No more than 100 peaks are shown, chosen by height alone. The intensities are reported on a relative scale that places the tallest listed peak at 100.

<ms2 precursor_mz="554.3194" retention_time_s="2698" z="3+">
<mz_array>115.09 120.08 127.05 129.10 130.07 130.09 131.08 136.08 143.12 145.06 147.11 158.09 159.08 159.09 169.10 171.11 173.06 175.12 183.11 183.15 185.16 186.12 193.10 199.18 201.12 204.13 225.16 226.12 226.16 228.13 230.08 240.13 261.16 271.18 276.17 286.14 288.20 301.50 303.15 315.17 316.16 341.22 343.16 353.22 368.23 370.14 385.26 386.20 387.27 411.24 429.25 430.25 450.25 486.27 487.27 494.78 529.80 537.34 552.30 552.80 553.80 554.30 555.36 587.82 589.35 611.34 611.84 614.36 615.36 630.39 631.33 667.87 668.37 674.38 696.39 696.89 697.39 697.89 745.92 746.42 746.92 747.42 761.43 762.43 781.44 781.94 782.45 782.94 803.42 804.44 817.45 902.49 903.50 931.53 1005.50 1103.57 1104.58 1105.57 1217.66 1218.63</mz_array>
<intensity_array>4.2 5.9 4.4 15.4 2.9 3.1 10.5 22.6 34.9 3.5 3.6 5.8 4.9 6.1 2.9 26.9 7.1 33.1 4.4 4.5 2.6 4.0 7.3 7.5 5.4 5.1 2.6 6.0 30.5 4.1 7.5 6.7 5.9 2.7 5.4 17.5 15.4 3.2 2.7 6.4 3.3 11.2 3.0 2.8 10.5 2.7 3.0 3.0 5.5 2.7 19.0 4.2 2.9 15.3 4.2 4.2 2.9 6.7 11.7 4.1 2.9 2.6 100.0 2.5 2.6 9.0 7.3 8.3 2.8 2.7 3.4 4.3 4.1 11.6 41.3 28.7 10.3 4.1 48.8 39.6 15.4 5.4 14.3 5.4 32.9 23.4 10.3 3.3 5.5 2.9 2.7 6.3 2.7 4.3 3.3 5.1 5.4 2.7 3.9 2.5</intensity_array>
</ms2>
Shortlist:
* VAVGLYRVEGTELVR (0.99)
Modified residues: none
Monoisotopic mass: 1659.9308 Da
Error: +3.3 ppm
Explained intensity: 51%
Bonds covered: 11 of 14
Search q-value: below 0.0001
Labelled peaks: y1 = 175.12; y3 = 387.27; y6 = 674.38; y7 = 803.42; y8 = 902.49; y9(2+) = 529.80; y10(2+) = 611.34; y11(2+) = 667.87; y12(2+) = 696.39; y13(2+) = 745.92; y14(2+) = 781.44; b2 = 171.11; y1-NH3 = 158.09; a2 = 143.12; internal GT-CO = 131.08; internal GT = 159.08; internal AVG = 228.13; internal VEG = 286.14; internal AVGL = 341.22; immonium Y = 136.08; y10(2+) iso1 = 611.84; y11(2+) iso1 = 668.37; y12(2+) iso1 = 696.89; y12(2+) iso2 = 697.39; y12(2+) iso3 = 697.89; y13(2+) iso1 = 746.42; y13(2+) iso2 = 746.92; y13(2+) iso3 = 747.42; y14(2+) iso1 = 781.94; y14(2+) iso2 = 782.45; y14(2+) iso3 = 782.94; y8 iso1 = 903.50

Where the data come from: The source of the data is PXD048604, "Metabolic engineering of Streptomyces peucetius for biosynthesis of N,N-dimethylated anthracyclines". In terms of species, the sample is from Streptomyces peucetius subsp. caesius. Protein cleavage by trypsin. Instrument: Q Exactive HF; fragmentation: HCD.